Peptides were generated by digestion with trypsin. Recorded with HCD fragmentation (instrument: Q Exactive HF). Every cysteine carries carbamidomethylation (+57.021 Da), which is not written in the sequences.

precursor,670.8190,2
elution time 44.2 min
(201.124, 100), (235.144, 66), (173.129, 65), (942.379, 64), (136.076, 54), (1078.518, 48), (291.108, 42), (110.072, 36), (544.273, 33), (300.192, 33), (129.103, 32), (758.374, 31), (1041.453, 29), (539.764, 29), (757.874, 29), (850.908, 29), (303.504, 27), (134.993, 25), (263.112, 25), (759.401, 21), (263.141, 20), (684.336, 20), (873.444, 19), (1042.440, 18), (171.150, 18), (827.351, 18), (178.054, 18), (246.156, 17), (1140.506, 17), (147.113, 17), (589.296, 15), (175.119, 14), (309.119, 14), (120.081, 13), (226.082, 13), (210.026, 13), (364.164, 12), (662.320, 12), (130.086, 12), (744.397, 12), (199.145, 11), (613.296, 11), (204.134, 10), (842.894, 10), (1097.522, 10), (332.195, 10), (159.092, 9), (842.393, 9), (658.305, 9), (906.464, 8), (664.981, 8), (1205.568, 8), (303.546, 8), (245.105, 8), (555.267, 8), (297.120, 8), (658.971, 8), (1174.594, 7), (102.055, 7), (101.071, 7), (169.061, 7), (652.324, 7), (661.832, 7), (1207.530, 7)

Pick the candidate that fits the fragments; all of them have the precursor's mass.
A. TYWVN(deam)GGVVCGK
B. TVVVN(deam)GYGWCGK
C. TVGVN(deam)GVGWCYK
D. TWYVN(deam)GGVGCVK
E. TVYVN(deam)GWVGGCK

Option B.

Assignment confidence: 0.99
Fragment assignments:
147.11: y1 +K
204.13: y2 +G
364.16: y3 +C
827.35: y7
942.38: y8 +N(deam)
1041.45: y9 +V
1140.51: y10 +V
201.12: b2 +TV
300.19: b3 +V
129.10: y1-H2O
130.09: y1-NH3
173.13: a2
136.08: imm. Y
159.09: imm. W